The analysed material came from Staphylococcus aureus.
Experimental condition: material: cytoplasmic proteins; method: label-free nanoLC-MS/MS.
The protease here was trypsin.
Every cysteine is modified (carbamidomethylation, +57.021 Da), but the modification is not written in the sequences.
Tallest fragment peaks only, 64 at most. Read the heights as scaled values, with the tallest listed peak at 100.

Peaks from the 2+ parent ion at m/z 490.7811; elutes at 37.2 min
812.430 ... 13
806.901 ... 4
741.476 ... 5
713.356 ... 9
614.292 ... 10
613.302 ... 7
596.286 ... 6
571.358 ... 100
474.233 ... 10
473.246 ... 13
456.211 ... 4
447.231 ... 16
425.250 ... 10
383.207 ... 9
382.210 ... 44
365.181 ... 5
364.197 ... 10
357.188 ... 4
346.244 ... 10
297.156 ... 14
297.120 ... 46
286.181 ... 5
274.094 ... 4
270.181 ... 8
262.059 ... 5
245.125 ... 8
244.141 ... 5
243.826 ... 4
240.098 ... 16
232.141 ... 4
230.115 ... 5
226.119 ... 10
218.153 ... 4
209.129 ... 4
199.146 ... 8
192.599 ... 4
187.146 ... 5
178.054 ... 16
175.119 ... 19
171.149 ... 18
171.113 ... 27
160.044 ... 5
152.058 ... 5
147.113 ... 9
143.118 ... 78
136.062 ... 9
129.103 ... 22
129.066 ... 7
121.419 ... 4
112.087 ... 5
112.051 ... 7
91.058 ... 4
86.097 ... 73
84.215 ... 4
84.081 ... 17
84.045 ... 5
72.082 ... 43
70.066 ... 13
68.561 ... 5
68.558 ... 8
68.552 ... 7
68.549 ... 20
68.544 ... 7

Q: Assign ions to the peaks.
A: y1 = 147.113, y3 = 346.244, y5 = 571.358, y5²⁺ = 286.181, y7 = 741.476, b2 = 240.098, b3 = 297.120, y1-H2O = 129.103, a1 = 84.045, internal PQA = 297.156, internal PQAK = 425.250, Imm-P = 70.066, Imm-K-NH3 = 84.081, Imm-L/I = 86.097

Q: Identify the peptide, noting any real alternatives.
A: (-17.03)-QQGIPQAKK (95%)

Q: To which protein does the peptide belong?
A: 5'-nucleotidase, lipoprotein e(P4) family (D7S40_06905, A0A641A9C1), residues 179 to 187; number of other genes with the same peptide: 7.

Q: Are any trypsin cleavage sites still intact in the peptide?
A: 1, after K8.

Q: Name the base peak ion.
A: Ion y5 is the peak at m/z 571.358: the last 5 residues (PQAKK), charge 1+.

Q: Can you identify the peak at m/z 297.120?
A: For m/z 297.120, the assignment is b3: the first 3 residues (QQG), charge 1+.